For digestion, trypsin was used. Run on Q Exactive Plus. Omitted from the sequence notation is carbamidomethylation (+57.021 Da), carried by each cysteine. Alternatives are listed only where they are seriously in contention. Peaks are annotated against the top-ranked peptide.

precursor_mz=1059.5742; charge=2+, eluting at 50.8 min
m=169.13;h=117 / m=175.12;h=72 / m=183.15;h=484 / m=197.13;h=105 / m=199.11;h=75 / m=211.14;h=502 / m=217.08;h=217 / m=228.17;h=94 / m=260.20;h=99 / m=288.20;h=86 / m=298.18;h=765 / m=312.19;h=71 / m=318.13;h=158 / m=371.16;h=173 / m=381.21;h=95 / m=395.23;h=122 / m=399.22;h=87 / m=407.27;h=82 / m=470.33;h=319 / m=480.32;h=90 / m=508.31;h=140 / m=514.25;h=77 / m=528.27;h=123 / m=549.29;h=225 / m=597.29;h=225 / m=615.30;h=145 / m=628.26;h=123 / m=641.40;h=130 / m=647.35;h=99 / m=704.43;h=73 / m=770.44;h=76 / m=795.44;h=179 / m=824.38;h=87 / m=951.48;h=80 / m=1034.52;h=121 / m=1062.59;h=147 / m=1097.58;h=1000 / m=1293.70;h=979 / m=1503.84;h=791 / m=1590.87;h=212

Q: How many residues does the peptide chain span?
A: It contains 20 residues.

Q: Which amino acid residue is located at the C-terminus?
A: K = lysine.

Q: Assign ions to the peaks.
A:
260.20,y2 +LK
470.33,y4 +PL
641.40,y6 +GN
770.44,y7 +E
1097.58,y10 +PTE
549.29,y10(2+)
1293.70,y12 +PV
647.35,y12(2+)
1503.84,y14 +PL
1590.87,y15 +S
217.08,b2 +SE
318.13,b3 +T
528.27,b5 +PL
615.30,b6 +S
597.29,b6-H2O
169.13,int. PV-CO
183.15,int. PL-CO
197.13,int. PV
199.11,int. TP
211.14,int. PL
298.18,int. PLS
312.19,int. TPL
395.23,int. PLSP
399.22,int. TPLS
407.27,int. PLPV
508.31,int. PLSPL
628.26,int. PTEEGN

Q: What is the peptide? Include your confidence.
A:
- SETPLSPLPVPTEEGNPLLK: almost certain

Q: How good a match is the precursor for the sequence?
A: By calculation the m/z is 1059.5701, which means an error of +3.9 ppm.

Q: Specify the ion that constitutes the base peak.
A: The peak at m/z 1097.58 is assigned to y10, which represents the last 10 residues (PTEEGNPLLK), charge 1+.

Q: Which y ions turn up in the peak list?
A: y2, y4, y6, y7, y10, y12, y14 and y15.